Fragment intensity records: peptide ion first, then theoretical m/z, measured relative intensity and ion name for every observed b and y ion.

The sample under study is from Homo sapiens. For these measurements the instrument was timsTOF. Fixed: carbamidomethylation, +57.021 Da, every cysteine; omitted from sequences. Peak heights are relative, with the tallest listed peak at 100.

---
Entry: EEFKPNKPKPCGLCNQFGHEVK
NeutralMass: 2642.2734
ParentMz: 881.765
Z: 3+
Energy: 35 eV
mz_values: [375.224, 512.283, 569.304, 716.373, 1055.520, 1098.594]
intensity_values: [100, 65, 88, 32, 98, 68]
label: ["y3", "y4", "y5", "y6", "y18^2", "b9"]

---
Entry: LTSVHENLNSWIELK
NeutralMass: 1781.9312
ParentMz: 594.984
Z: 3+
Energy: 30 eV
mz_values: [389.239, 688.403, 691.857, 781.384, 784.907, 835.431, 1002.562]
intensity_values: [63, 66, 94, 40, 100, 68, 19]
label: ["y3", "y5", "y11^2", "b7", "y13^2", "y14^2", "y8"]

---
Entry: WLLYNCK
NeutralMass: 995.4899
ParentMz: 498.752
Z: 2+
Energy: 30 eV
mz_values: [300.171, 307.143, 413.255, 421.186, 584.250, 697.334, 810.418]
intensity_values: [92, 64, 50, 52, 100, 43, 23]
label: ["b2", "y2", "b3", "y3", "y4", "y5", "y6"]

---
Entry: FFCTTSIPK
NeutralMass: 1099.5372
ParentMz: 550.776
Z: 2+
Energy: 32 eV
mz_values: [244.166, 444.282, 455.175, 545.329, 646.377, 806.408, 953.476]
intensity_values: [79, 98, 100, 80, 98, 68, 75]
label: ["y2", "y4", "b3", "y5", "y6", "y7", "y8"]

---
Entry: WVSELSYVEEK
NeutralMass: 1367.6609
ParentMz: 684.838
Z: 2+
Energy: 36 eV
mz_values: [286.155, 405.198, 504.266, 667.330, 754.362, 867.446, 996.488, 1083.520, 1182.589]
intensity_values: [40, 100, 55, 11, 45, 24, 32, 87, 56]
label: ["b2", "y3", "y4", "y5", "y6", "y7", "y8", "y9", "y10"]

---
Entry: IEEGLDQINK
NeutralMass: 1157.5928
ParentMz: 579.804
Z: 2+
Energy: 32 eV
mz_values: [243.134, 261.156, 374.240, 429.198, 502.298, 617.325, 657.309, 730.409, 787.431, 898.452, 916.473, 1045.516]
intensity_values: [49, 23, 27, 29, 56, 100, 8, 24, 51, 38, 68, 63]
label: ["b2", "y2", "y3", "b4", "y4", "y5", "b6", "y6", "y7", "b8", "y8", "y9"]

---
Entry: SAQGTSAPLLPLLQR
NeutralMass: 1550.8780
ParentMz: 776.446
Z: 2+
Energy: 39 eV
mz_values: [416.262, 445.204, 532.236, 603.273, 626.398, 739.482, 813.410, 926.494, 949.619, 1020.656, 1107.688, 1265.758]
intensity_values: [54, 39, 43, 19, 40, 34, 26, 38, 47, 100, 14, 28]
label: ["y3", "b5", "b6", "b7", "y5", "y6", "b9", "b10", "y8", "y9", "y10", "y12"]